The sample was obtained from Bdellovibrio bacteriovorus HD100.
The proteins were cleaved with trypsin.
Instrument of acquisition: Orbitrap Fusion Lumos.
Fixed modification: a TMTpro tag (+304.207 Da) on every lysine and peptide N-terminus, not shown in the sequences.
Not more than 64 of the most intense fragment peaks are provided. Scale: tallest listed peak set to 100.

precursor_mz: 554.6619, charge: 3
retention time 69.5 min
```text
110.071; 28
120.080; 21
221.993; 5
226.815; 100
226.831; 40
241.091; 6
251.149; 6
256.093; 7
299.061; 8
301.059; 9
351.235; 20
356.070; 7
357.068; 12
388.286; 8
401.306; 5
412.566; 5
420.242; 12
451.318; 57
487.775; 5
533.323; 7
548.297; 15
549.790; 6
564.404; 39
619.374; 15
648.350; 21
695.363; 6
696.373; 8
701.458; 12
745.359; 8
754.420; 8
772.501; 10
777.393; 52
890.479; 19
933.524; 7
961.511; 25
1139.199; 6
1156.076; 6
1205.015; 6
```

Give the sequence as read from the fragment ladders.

Since the precursor at m/z 554.6619 has charge 3+, its neutral mass is 1660.964 Da.

y ladder as read from the C-terminus, with water plus a proton (19.018) as the base:
y1 451.318: +432.300 = K(+304.21)
y2 564.404: +113.086 = L/I
y3 701.458: +137.054 = H
y4 772.501: +71.043 = A
The gap from the last y ion to the whole peptide (MH+) is 889.47, which corresponds to a gap that this step does not resolve

b ions in order from the N-terminus, measured from a proton (1.007):
b1 420.242: +419.235 = D with the terminal +304.21
b2 533.323: +113.081 = L/I
b3 648.350: +115.027 = D
b4 777.393: +129.043 = E
b5 890.479: +113.086 = L/I
b6 961.511: +71.032 = A
Whole peptide (MH+, less water) minus the last b ion: 682.45 = a gap that this step does not resolve

This spectrum was matched to DLDEIAHLK, which has a computed mass of 1660.965 Da. Telling L from I takes more than these masses.

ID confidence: 0.99
Annotated peaks:
110.071 imm(H)
251.149 internal HL
351.235 y3++
420.242 b1
451.318 y1
533.323 b2
549.790 b7++
564.404 y2
648.350 b3
701.458 y3
772.501 y4
777.393 b4
890.479 b5
933.524 a6
961.511 b6